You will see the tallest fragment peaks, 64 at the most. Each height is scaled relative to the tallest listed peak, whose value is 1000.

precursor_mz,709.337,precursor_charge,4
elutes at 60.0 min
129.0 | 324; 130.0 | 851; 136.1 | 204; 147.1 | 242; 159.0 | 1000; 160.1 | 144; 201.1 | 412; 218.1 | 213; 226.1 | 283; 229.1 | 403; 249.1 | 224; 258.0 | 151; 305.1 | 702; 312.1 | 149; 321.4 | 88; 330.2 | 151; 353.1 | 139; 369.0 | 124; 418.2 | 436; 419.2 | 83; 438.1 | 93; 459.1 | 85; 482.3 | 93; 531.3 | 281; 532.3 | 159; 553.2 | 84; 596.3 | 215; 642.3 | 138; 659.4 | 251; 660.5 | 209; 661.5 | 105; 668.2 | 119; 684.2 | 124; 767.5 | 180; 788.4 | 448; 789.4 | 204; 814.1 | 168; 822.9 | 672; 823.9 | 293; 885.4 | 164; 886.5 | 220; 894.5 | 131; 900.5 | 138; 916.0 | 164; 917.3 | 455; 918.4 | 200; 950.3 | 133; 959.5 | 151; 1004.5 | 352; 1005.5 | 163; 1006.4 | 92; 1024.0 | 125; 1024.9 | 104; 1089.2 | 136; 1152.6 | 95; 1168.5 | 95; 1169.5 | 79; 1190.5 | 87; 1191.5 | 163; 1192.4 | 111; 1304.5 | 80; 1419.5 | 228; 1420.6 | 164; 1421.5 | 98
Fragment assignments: {"159.0": "Imm-W", "130.0": "y1-NH3", "305.1": "y3", "822.9": "b14²⁺", "917.3": "y8", "788.4": "y7", "418.2": "y4", "201.1": "a2", "229.1": "b2", "1004.5": "y9", "129.0": "y1-H2O", "531.3": "y5", "659.4": "y6", "147.1": "y1", "1419.5": "b12", "596.3": "a5 or y10²⁺", "218.1": "y2", "789.4": "y7 M+1", "918.4": "y8 M+1", "1420.6": "b12 M+1", "916.0": "b15²⁺", "1005.5": "y9 M+1", "959.5": "b16²⁺", "330.2": "b3 or y6²⁺", "312.1": "b3-H2O", "950.3": "b16-H2O²⁺", "1024.0": "b17²⁺", "1152.6": "b19²⁺", "1190.5": "y10", "459.1": "b4-H2O or y8²⁺", "419.2": "y4 M+1", "1304.5": "b11"}
Putative IDs:
1. VETFFKDDANHDPQWSEEQLISAK (99%)
Molecular formula: C126H184N32O43
Calculated monoisotopic mass: 2833.3195 Da
Share of listed intensity explained: 67%
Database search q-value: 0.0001
Measured neutral mass: 2833.319 Da

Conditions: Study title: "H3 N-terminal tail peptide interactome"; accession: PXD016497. Species of origin: Xenopus laevis. Sample details: material: egg extract; extract: biotinylated H3.3 N-terminal tail peptide pull-down, streptavidin beads. Protein digestion was performed with trypsin. Tandem mass spectra were obtained on Orbitrap Fusion by means of HCD fragmentation. Expect fragment mass errors of up to 0.5 m/z.